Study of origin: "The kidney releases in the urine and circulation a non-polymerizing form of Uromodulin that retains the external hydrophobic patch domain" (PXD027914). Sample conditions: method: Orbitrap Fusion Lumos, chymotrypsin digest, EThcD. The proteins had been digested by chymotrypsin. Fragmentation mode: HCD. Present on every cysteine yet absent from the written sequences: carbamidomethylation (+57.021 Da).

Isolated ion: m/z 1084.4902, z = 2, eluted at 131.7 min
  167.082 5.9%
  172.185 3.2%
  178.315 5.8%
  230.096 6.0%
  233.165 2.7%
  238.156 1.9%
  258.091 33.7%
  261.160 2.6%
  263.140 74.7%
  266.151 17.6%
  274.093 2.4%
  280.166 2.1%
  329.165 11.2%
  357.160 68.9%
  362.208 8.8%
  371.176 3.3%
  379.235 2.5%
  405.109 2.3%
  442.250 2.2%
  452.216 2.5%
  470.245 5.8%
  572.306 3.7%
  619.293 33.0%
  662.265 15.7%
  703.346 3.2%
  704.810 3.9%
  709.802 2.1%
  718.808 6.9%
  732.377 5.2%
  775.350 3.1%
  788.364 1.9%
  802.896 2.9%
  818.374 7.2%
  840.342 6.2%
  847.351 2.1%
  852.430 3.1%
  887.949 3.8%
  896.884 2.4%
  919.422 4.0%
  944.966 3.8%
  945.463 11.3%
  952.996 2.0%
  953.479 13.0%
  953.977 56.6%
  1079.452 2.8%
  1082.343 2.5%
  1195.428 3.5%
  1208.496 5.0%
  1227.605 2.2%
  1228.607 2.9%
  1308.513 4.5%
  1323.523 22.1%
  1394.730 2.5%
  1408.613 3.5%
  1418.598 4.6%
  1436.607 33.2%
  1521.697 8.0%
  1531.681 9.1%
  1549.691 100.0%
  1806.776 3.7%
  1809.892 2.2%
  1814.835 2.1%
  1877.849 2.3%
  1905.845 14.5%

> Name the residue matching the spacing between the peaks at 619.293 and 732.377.
The difference is 113.084, which corresponds to leucine or isoleucine (L/I), residue mass 113.084.

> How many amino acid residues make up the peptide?
Number of residues: 18.

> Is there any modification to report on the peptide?
The answer is no.

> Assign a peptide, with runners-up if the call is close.
KLSQDMDTCEDILPCVPF (near certain)

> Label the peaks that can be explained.
int PC-CO	230.096
int PC	258.091
y2	263.140
int PCV	357.160
y3	362.208
int LPC	371.176
int CED	405.109
int LPCV	470.245
b5	572.306
y5	619.293
b11++	662.265
b6	703.346
b12-H2O++	709.802
b12++	718.808
y6	732.377
b13++	775.350
b7	818.374
b8	919.422
b9	1079.452
b10	1208.496
b11	1323.523
a12	1408.613
b12-H2O	1418.598
b12	1436.607
a13	1521.697
b13-H2O	1531.681
b13	1549.691
b15	1806.776
a16	1877.849
b16	1905.845

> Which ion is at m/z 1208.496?
The peak at m/z 1208.496 is assigned to b10, which represents the first 10 residues (KLSQDMDTCE), charge 1+.

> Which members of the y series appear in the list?
y2, y3, y5 and y6.

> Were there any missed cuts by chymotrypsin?
Missed cleavage count: 1; located after L2.